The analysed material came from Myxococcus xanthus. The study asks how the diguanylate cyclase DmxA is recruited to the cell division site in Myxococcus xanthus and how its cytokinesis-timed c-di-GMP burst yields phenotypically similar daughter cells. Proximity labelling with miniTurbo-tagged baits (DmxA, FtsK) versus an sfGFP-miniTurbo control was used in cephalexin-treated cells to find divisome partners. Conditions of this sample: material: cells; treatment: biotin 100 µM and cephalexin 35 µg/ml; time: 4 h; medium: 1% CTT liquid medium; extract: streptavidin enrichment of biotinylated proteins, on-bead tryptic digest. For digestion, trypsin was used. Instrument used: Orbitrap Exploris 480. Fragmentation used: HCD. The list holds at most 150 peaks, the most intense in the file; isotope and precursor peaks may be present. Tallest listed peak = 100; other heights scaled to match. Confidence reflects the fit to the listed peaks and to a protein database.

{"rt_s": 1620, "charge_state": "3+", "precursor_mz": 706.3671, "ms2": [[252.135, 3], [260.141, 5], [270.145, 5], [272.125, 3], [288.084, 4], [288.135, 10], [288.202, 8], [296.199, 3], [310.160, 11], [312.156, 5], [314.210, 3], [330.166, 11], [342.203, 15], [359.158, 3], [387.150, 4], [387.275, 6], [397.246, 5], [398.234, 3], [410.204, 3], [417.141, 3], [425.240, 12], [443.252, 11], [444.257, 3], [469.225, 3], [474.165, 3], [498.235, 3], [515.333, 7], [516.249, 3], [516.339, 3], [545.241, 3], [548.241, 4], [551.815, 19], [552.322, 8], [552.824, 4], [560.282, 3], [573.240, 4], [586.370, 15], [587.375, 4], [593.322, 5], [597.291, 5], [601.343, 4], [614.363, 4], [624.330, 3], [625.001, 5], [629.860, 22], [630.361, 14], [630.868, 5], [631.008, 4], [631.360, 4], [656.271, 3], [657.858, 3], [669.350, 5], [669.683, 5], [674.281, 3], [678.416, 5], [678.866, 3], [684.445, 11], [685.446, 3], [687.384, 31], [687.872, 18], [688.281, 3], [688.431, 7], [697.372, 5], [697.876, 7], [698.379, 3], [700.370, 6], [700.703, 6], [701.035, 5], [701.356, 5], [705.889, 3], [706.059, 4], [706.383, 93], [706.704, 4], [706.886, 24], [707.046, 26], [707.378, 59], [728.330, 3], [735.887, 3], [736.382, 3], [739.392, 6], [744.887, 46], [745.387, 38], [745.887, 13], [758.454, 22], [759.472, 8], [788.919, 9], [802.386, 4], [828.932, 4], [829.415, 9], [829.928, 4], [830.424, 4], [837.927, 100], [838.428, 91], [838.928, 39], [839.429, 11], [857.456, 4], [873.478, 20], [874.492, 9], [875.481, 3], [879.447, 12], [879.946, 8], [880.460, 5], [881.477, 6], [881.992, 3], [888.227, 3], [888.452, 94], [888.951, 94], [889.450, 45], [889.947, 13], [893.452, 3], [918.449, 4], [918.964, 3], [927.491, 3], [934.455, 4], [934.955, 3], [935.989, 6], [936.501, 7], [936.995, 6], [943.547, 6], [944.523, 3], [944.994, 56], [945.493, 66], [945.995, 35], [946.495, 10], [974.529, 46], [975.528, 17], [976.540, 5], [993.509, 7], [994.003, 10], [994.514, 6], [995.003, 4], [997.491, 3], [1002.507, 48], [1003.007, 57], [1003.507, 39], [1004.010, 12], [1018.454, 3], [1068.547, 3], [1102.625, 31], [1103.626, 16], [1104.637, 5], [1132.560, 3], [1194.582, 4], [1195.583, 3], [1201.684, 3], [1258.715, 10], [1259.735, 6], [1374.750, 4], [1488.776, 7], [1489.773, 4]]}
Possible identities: {"LDLTWDDGVKTDATAQVLR": "99%"}
Monoisotopic mass: 2116.0800 Da | Matched intensity: 70% | Backbone bonds with an ion: 15 of 18 | Protein match: DUF971 domain-containing protein (HNV28_11410, A0A7Y4MRX8) | Position in protein: 28-46 | Species: Myxococcus xanthus | Measured neutral mass: 2116.079 Da
Peak labels:
ion	m/z
y2	288.202
y3	387.275
y4	515.333
y5	586.370
y7	758.454
y8	873.478
y9	974.529
y10	1102.625
y10²⁺	551.815
y11	1201.684
y12	1258.715
y12²⁺	629.860
y14	1488.776
y14²⁺	744.887
y15²⁺	837.927
y16²⁺	888.452
y17²⁺	944.994
y18²⁺	1002.507
b3	342.203
b4	443.252
y13-NH3²⁺	678.866
y14-H2O²⁺	735.887
y15-NH3²⁺	829.415
y16-H2O²⁺	879.447
y17-H2O²⁺	935.989
y18-H2O²⁺	993.509
y18-NH3²⁺	994.003
b4-H2O	425.240
a3	314.210
p-H2O³⁺	700.370
internal TW-CO	260.141
internal DGV	272.125
internal DDG	288.084
internal TW	288.135
internal DLT-H2O	312.156
internal DLT	330.166
internal DATA	359.158
internal DDGV	387.150
internal WDD	417.141
internal WDDG	474.165
internal DLTW	516.249
b4 M+1	444.257
y4 M+1	516.339
y10²⁺ M+1	552.322
y10²⁺ M+2	552.824
y5 M+1	587.375
y12²⁺ M+1	630.361
y12²⁺ M+2	630.868
p-H2O³⁺ M+1	700.703
p-H2O³⁺ M+2	701.035
y14²⁺ M+1	745.387
y14²⁺ M+2	745.887
y15²⁺ M+1	838.428
y15²⁺ M+2	838.928
y15²⁺ M+3	839.429
y16-H2O²⁺ M+1	879.946
y16²⁺ M+1	888.951
y16²⁺ M+2	889.450
y16²⁺ M+3	889.947
y17²⁺ M+1	945.493
y17²⁺ M+2	945.995
y17²⁺ M+3	946.495
y9 M+1	975.528
y9 M+2	976.540
y18²⁺ M+1	1003.007
y18²⁺ M+2	1003.507
y18²⁺ M+3	1004.010
y10 M+1	1103.626
y10 M+2	1104.637
y14 M+1	1489.773